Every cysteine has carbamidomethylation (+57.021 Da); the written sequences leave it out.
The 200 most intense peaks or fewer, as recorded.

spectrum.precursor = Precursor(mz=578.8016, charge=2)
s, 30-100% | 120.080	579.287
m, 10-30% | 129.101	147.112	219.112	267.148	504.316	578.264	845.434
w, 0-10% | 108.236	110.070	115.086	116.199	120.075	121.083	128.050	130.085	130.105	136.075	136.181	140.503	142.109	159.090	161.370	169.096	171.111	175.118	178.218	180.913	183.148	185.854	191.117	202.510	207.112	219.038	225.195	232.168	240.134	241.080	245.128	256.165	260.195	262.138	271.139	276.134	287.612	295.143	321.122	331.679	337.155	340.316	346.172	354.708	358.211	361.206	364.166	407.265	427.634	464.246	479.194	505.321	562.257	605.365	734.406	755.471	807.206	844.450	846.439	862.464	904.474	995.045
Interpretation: FFQETPFLK
Match probability: 99%
Molecular formula: C58H81N11O14
Theoretical neutral mass: 1155.5964 Da
Precursor mass error: -6.7 ppm
Share of listed intensity explained: 45%
Bonds covered: 7 of 8
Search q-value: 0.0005
Species: Flavobacterium johnsoniae
Fragment ions: 147.112 -> y1; 260.195 -> y2; 407.265 -> y3; 504.316 -> y4; 605.365 -> y5; 734.406 -> y6; 862.464 -> y7; 295.143 -> b2; 129.101 -> y1-H2O; 130.085 -> y1-NH3; 844.450 -> y7-H2O; 845.434 -> y7-NH3; 267.148 -> a2; 245.128 -> int PF; 276.134 -> int FQ; 346.172 -> int TPF; 358.211 -> int PFL; 120.080 -> immonium F; 121.083 -> immonium F isotope; 130.105 -> y1-H2O isotope; 505.321 -> y4 isotope; 846.439 -> y7-NH3 isotope

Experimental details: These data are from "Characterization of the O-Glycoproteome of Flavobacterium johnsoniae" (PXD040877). Sample source (organism): Flavobacterium johnsoniae UW101. Conditions of this sample: strain: UW101; material: soluble fraction; extract: SDS-PAGE gel bands, trypsin digest. The peptides result from digestion with trypsin. Spectra were acquired on Orbitrap Fusion Lumos.